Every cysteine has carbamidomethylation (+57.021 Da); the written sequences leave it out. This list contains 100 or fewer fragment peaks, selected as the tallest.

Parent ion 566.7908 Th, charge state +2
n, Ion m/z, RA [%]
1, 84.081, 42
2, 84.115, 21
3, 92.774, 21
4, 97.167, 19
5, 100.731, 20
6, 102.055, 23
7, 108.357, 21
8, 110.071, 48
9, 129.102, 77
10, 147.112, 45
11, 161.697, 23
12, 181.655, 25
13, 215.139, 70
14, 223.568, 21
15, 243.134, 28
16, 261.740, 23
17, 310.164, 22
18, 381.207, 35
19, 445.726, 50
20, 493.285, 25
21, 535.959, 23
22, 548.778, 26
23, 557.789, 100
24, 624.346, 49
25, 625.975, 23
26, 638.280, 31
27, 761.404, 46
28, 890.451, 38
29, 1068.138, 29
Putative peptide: ELEHSRYAK
Certainty: 0.99
Precursor mass error: -0.2 ppm; Intensity explained: 64%; Bond coverage: 5 of 8; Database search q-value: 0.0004; Precursor neutral mass: 1131.567 Da; Order not shown by the fragments: E1-L2, S5-R6, Y7-A8
Ions assigned: y1 +K 147.112 | y3 +YA 381.207 | y5 +SR 624.346 | y6 +H 761.404 | y7 +E 890.451 | y7++ 445.726 | b2 +EL 243.134 | y1-H2O 129.102 | a1 102.055 | a2 215.139 | precursor-H2O++ 557.789 | imm(K-NH3) 84.081 | imm(H) 110.071

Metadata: Species in the dataset: Homo sapiens and Mus musculus. The peptides come from proteins digested with trypsin. Spectra were acquired on Q Exactive.